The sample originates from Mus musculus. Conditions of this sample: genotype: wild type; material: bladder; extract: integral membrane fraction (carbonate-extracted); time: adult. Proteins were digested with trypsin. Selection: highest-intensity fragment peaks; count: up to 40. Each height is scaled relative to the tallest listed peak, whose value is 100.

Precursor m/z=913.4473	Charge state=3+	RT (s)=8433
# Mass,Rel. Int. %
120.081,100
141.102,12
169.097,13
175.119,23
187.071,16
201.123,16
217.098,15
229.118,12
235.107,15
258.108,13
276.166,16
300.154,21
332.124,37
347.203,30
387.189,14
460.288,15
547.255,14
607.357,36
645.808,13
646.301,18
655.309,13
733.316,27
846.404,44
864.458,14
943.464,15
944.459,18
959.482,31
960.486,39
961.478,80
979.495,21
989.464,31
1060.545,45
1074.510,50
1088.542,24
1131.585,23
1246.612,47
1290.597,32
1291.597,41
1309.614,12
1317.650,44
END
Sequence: APSYGAGELLDFSLADAVN(-17.03)QEFLATR, probability 0.75
Measured neutral mass: 2737.320 Da
Ions assigned: 120.08 = F immonium, 961.48 = y8, 1074.51 = b11, 1246.61 = y11, 1060.55 = y9, 846.40 = b9, 1317.65 = y12, 1291.60 = b13-18 13C, 607.36 = y5, 1290.60 = b13-18, 959.48 = b10, 347.20 = y3, 733.32 = b8, 1131.59 = y10, 175.12 = y1, 300.15 = GEL internal, 944.46 = y8-17, 276.17 = y2, 201.12 = SL internal, 187.07 = GE internal, 217.10 = FS-18 internal, 460.29 = y4, 943.46 = y8-18, 235.11 = FS internal, 387.19 = SLAD internal, 547.26 = b6, 864.46 = y7, 258.11 = QE internal, 169.10 = b2, 141.10 = a2, 229.12 = LD internal